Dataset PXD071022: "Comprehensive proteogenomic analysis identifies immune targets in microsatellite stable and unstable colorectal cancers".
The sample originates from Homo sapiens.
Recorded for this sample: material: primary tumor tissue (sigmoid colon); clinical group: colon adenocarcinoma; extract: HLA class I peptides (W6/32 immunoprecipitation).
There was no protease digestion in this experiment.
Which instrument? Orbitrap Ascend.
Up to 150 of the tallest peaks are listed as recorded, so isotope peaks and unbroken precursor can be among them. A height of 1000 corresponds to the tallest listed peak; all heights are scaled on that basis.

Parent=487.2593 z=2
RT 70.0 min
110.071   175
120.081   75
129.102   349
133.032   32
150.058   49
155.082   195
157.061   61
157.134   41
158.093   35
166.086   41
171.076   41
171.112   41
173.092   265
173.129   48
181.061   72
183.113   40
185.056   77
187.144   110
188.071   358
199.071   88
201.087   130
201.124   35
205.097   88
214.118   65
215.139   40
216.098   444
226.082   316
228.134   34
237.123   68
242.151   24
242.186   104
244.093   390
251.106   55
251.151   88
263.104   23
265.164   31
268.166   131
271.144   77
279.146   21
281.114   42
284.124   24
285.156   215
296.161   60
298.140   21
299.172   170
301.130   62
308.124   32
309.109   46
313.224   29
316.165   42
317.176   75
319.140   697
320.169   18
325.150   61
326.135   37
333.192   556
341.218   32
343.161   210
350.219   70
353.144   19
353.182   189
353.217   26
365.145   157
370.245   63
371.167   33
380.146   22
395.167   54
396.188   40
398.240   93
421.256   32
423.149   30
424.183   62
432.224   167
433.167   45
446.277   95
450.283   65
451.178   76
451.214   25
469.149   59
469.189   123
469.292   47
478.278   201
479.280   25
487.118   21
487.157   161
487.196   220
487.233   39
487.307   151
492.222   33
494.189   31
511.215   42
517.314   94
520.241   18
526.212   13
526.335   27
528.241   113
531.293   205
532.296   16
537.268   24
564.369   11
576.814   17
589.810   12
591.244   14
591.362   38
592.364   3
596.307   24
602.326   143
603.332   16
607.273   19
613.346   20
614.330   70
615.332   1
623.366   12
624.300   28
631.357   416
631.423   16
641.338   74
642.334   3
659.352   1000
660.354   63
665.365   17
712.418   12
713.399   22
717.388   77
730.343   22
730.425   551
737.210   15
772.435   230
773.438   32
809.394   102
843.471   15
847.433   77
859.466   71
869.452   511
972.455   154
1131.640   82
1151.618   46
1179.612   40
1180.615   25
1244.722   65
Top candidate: NEVNAIKW
Confidence: very high, 99%
Not ruled out: none close
Mods: none
Molecular formula: C44H68N12O13
Theoretical neutral mass: 972.5029 Da
Explained intensity: 30%
Residues the ladder does not order: none
Annotation: y2 333.192, y6 730.425, a2 216.098, y5 631.357, b2 244.093, b2-H2O 226.082, internal VNA 285.156, b3 343.161, internal NAI 299.172, b5 528.241, y3 446.277, y4 517.314, internal VNAI 398.240, y1 205.097, y7 859.466, y5-NH3 614.330, b3-H2O 325.150, y2-NH3 316.165, b5-NH3 511.215, b3-NH3 326.135, internal AIK 313.224, b6-NH3 624.300, y6-NH3 713.399, y5-NH3 13C 615.332
Further peaks fit a co-eluting peptide: EAIGAVIHY/2 at m/z 486.76, with b2 201.087, y2 319.140, y3 432.224, y4 531.293, y5 602.326, y6 659.352, y7 772.435, y8 843.471